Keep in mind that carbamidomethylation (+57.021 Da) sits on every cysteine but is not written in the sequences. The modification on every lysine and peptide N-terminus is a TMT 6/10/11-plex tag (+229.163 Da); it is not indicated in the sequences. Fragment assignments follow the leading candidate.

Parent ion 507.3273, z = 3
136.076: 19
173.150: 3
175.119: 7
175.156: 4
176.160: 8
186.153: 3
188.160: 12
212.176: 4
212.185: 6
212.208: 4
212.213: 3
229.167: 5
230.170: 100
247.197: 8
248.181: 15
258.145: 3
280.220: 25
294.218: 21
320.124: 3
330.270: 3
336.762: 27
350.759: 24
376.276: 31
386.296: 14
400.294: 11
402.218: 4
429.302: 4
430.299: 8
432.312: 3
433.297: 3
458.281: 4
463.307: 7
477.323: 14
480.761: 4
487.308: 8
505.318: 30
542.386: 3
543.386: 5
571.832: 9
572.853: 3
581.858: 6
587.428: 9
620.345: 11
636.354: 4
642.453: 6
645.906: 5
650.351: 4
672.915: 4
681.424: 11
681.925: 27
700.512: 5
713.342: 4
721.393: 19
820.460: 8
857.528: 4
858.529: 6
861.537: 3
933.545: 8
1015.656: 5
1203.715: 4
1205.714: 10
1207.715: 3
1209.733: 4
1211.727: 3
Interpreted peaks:
- 376.276: y1
- 505.318: y2
- 620.345: y3
- 721.393: y4
- 820.460: y5
- 933.545: y6
- 587.428: b1
- 294.218: b1^2+
- 700.512: b2
- 350.759: b2^2+
- 400.294: b3^2+
- 1015.656: b5
- 572.853: b6^2+
- 487.308: y2-H2O
- 402.218: y5-NH3^2+
- 230.170: intact tag
Ranked matches:
* KLVTDEK | almost certain
Formula: C60[13C]12H125N12[15N]3O19; Calculated mass: 1518.9590 Da; Mass error: +0.7 ppm; Explained intensity: 46%; Cleavages seen: 6 of 6; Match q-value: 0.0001; From protein: Low molecular weight phosphotyrosine protein phosphatase (Acp1, Q9D358); Location: 29-35; Order taken from the database: none

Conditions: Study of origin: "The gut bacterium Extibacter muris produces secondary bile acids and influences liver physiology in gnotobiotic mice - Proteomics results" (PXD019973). Sample source (organism): Mus musculus. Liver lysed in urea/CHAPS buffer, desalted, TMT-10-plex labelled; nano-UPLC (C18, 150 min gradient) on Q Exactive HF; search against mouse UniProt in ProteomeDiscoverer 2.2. The sample: material: liver. The protein sample was treated with trypsin for digestion. Instrument = Q Exactive HF.